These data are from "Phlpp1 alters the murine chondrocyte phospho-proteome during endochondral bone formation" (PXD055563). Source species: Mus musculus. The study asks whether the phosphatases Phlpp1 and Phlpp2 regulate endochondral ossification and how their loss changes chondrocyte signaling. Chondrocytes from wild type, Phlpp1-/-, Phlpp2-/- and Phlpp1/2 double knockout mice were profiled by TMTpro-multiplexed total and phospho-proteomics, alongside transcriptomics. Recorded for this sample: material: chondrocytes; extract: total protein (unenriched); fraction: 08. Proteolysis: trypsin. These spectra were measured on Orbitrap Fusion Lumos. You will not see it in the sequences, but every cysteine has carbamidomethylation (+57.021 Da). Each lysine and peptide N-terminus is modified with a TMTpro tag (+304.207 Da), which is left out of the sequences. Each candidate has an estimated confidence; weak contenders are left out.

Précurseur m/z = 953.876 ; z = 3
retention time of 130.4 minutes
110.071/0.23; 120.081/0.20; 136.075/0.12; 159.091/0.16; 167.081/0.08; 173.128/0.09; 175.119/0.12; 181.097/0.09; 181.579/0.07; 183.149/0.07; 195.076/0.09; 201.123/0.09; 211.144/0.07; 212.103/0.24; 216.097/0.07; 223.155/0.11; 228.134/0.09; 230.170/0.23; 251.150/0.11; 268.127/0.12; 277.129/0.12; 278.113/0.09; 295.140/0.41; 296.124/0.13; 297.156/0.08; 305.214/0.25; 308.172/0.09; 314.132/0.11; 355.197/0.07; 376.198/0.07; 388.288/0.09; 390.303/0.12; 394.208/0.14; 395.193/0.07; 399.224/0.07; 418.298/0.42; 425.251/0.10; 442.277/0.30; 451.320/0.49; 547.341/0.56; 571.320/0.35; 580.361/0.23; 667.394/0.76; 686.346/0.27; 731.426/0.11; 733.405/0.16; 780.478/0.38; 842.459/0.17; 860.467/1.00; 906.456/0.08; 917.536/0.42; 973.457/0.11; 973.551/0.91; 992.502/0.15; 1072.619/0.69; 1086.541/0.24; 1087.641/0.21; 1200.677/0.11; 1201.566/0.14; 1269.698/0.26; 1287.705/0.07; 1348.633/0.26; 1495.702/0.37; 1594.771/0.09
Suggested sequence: IEPSEIVQSLQMLGLHISEK (confident)
Formula: C115[13C]14H217N27[15N]4O38S
Matched intensity: 60%
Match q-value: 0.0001
Species: Mus musculus
Observed mass: 2858.606 Da
Order not shown by the fragments: P3-S4, L10-L13, G14-L15
Assignments: 110.07 immonium H, 173.13 internal-SL-CO, 201.12 internal-SL, 216.10 internal-QS, 223.16 internal-LH-CO, 228.13 internal-VQ, 251.15 internal-LH, 296.12 internal-EPS-H2O, 305.21 tag ion, 308.17 internal-GLH, 314.13 internal-EPS, 390.30 a1+, 418.30 b1+, 451.32 y1+, 547.34 b2+, 580.36 y2+, 667.39 y3+, 731.43 b4+, 780.48 y4+, 842.46 b5-H2O+, 860.47 b5+, 917.54 y5+, 973.55 b6+, 1072.62 b7+, 1087.64 y7+, 1200.68 b8+, 1269.70 b9-H2O+, 1287.71 b9+